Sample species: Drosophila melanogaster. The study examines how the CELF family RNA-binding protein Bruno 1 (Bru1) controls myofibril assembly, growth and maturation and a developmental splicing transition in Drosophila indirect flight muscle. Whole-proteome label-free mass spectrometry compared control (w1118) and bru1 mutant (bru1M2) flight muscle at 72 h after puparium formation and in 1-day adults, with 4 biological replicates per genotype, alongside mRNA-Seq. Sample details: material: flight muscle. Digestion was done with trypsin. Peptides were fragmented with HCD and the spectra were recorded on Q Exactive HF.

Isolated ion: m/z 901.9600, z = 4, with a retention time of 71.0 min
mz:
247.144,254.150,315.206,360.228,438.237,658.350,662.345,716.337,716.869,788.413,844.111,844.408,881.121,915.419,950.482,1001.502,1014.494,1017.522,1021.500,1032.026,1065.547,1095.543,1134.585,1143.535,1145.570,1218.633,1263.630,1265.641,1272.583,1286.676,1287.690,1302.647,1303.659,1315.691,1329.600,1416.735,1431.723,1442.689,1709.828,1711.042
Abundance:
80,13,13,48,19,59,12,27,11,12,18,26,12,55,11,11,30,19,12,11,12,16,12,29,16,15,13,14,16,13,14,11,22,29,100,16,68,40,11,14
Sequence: TSMEALIHHFK(+58.01)LFTQGYQVPPGATYTAIEAPK, 0.30; else none of these, 0.70
Matched peaks: 315.206: y3 +APK, 1218.633: y12, 1315.691: y13 +P, 658.350: y13++, 950.482: b16++, 1032.026: b17++ +Y, 1145.570: b19++ +QV, 438.237: y8-NH3++